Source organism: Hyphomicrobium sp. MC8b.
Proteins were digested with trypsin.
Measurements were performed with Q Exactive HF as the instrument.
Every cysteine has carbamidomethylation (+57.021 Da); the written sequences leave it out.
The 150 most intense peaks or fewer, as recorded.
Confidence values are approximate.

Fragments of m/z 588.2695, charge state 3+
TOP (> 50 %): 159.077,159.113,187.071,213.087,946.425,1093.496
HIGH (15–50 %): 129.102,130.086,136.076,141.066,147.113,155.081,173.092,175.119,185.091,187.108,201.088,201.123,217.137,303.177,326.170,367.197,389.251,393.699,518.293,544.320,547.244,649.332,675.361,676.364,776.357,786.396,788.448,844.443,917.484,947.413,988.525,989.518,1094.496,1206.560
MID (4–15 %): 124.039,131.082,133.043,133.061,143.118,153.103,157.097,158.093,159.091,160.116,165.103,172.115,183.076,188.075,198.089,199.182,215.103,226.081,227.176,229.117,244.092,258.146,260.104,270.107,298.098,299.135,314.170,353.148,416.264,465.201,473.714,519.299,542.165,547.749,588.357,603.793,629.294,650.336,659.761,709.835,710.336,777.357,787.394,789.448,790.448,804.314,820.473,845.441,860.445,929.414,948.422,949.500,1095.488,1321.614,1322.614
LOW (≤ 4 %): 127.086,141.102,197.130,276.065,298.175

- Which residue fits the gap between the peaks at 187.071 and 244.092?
  The gap comes to 57.021. The residue that fits is glycine (G), residue mass 57.021.

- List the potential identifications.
  1. GEGTPDIFCHMETLR (prob. 0.99)

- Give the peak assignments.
  - 133.043: imm C(cam)
- 158.093: y1-NH3
- 159.077: a2
- 175.119: y1
- 187.071: b2
- 188.075: b2 13C
- 226.081: b3-H2O
- 244.092: b3
- 326.170: PDI internal
- 389.251: y3
- 393.699: y6^2
- 465.201: y7-NH3^2
- 473.714: y7^2
- 518.293: y4
- 519.299: y4 13C
- 547.244: y8^2
- 547.749: y8^2 13C
- 603.793: y9^2
- 649.332: y5
- 650.336: y5 13C
- 709.835: y11^2
- 710.336: y11^2 13C
- 786.396: y6
- 787.394: y6 13C
- 929.414: y7-NH3
- 946.425: y7
- 1093.496: y8
- 1094.496: y8 13C
- 1206.560: y9
- 1321.614: y10
- 1322.614: y10 13C

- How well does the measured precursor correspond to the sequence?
  The calculated value is m/z 588.2678, and the resulting error is +3.0 ppm.

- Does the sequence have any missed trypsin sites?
  There are none.

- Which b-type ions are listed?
  b2 and b3.